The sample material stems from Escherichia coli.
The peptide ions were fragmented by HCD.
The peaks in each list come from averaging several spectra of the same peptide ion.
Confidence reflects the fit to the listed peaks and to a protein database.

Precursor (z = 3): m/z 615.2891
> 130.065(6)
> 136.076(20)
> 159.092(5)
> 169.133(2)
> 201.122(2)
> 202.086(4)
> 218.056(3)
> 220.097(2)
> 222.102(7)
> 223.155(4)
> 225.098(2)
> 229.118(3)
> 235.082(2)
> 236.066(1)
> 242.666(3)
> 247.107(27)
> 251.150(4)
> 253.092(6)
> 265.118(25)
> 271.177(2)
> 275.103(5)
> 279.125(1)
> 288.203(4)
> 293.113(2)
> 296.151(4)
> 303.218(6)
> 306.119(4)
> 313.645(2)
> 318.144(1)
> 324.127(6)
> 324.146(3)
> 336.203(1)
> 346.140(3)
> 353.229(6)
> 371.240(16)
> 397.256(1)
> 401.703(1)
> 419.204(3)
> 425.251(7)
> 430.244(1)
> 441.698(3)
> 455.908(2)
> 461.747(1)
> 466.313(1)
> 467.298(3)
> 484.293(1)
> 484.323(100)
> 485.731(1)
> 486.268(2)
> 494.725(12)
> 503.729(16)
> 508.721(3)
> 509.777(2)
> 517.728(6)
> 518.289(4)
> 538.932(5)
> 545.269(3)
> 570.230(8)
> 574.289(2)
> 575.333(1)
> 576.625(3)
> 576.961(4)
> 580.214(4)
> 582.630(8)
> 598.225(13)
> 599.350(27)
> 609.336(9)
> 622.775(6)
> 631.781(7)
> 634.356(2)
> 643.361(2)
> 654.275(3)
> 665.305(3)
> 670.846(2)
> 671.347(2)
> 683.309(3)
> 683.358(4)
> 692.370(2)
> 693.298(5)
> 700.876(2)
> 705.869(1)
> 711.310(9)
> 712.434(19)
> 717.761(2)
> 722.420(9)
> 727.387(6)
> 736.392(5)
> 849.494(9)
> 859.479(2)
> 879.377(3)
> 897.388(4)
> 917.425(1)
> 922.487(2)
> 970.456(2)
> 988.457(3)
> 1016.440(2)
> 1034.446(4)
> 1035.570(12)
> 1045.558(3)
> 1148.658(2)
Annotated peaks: {"136.076": "imm Y", "159.092": "imm W", "201.122": "ID-CO internal", "223.155": "HI-CO internal", "225.098": "DH-CO internal", "229.118": "ID internal", "242.666": "y4++", "251.150": "HI internal", "253.092": "DH internal", "271.177": "y2-NH3", "288.203": "y2", "296.151": "WH-CO internal", "324.127": "ADH internal", "324.146": "WH internal", "353.229": "PVR internal", "425.251": "y7++", "466.313": "y4-H2O", "467.298": "y4-NH3", "484.323": "y4", "509.777": "y8-NH3++", "518.289": "y8++", "574.289": "HIWH internal", "582.630": "precursor-H3PO4+++", "599.350": "y5", "634.356": "y10-H2O++", "643.361": "y10++", "700.876": "y11++", "712.434": "y6", "727.387": "y12-H2O++", "736.392": "y12++", "849.494": "y7", "1035.570": "y8", "1148.658": "y9"}
Best match: EY(+79.97)ADHIWHIDPVRL (confidence 0.99)
Formula: C82H119N22O25P
Intensity explained: 48%
Order not fixed by the main ion series: E1-Y2, P11-V12, R13-L14